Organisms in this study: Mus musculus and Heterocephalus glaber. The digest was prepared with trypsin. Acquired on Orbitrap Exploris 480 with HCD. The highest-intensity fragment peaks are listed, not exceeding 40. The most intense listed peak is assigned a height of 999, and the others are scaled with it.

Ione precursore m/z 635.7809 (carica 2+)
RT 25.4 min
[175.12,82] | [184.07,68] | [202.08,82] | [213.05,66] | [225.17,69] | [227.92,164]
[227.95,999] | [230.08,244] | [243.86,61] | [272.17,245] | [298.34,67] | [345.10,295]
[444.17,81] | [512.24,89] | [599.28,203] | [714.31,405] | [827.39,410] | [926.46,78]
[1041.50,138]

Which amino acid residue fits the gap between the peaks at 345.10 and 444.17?
Difference 99.07, in line with valine (V) (residue mass 99.07).

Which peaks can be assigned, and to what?
y1+ (175.12), a2+ (202.08), b2-NH3+ (213.05), b2+ (230.08), b3+ (345.10), b4+ (444.17), y4+ (512.24), y5+ (599.28), y6+ (714.31), y7+ (827.39), y8+ (926.46), y9+ (1041.50)

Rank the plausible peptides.
NDDVIN[+0.9840]SSSYR
Probability: 0.99

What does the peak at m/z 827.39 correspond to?
The ion at m/z 827.39 is y7+, corresponding to the last 7 residues (INSSSYR), charge 1+.

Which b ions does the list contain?
b2, b3 and b4.

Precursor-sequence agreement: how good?
Calc. m/z 635.7809, error -0.1 ppm.

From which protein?
Acyl-coenzyme A synthetase ACSM5, mitochondrial (Acsm5, Q8BGA8, Mus musculus), residues 470 to 480; it is shared, with other genes numbering 1.